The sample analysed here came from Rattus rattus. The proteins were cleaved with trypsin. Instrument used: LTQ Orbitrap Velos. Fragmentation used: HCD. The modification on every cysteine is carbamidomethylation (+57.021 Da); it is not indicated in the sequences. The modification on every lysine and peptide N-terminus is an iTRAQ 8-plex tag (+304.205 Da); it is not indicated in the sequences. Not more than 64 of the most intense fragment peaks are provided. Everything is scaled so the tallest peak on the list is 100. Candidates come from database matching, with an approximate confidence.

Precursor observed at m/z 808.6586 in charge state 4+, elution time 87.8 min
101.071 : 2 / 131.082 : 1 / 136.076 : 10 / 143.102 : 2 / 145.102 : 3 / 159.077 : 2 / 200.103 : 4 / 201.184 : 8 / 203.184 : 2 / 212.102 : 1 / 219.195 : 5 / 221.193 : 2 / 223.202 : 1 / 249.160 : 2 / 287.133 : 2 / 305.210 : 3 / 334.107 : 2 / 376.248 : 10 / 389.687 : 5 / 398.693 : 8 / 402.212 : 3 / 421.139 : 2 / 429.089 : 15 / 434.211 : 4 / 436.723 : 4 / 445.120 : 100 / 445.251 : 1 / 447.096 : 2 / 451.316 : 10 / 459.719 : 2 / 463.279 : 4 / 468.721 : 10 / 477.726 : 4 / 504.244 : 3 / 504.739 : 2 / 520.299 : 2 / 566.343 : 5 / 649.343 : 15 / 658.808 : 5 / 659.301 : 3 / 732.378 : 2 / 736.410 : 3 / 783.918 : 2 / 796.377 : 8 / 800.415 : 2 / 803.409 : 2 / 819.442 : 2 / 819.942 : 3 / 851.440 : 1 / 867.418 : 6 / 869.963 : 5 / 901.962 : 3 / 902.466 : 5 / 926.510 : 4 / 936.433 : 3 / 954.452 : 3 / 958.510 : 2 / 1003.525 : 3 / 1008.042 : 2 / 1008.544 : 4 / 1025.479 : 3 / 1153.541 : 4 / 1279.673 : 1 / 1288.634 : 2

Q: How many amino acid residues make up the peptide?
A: 24 residues long.

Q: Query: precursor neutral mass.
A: The expression (m/z − 1.00728) × 4 evaluates to 3230.605 Da.

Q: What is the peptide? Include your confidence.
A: ASGEM(+15.99)ASAQYITAALRDLFDSM(+15.99)DK, 99%

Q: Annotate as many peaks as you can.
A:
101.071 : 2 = immonium Q / 131.082 : 1 = ? / 136.076 : 10 = immonium Y / 143.102 : 2 = ? / 145.102 : 3 = ? / 159.077 : 2 = ? / 200.103 : 4 = ? / 201.184 : 8 = ? / 203.184 : 2 = ? / 212.102 : 1 = ? / 219.195 : 5 = ? / 221.193 : 2 = ? / 223.202 : 1 = ? / 249.160 : 2 = ? / 287.133 : 2 = SAQ internal / 305.210 : 3 = intact tag / 334.107 : 2 = GEM(+15.99) internal / 376.248 : 10 = b1 / 389.687 : 5 = ? / 398.693 : 8 = ? / 402.212 : 3 = ? / 421.139 : 2 = SGEM(+15.99) internal / 429.089 : 15 = ? / 434.211 : 4 = ? / 436.723 : 4 = ? / 445.120 : 100 = ? / 445.251 : 1 = ? / 447.096 : 2 = ? / 451.316 : 10 = y1 / 459.719 : 2 = ? / 463.279 : 4 = b2 / 468.721 : 10 = ? / 477.726 : 4 = ? / 504.244 : 3 = ? / 504.739 : 2 = ? / 520.299 : 2 = b3 / 566.343 : 5 = y2 / 649.343 : 15 = b4 / 658.808 : 5 = ? / 659.301 : 3 = ? / 732.378 : 2 = b5-CH4SO / 736.410 : 3 = y4-CH4SO / 783.918 : 2 = ? / 796.377 : 8 = b5 / 800.415 : 2 = y4 / 803.409 : 2 = b6-CH4SO / 819.442 : 2 = y12-CH4SO++ / 819.942 : 3 = y12-CH4SO++ isotope / 851.440 : 1 = y12++ / 867.418 : 6 = b6 / 869.963 : 5 = y13-CH4SO++ / 901.962 : 3 = y13++ / 902.466 : 5 = y13++ isotope / 926.510 : 4 = y14-CH4SO++ / 936.433 : 3 = b7-H2O / 954.452 : 3 = b7 / 958.510 : 2 = y14++ / 1003.525 : 3 = ? / 1008.042 : 2 = ? / 1008.544 : 4 = ? / 1025.479 : 3 = b8 / 1153.541 : 4 = b9 / 1279.673 : 1 = ? / 1288.634 : 2 = ?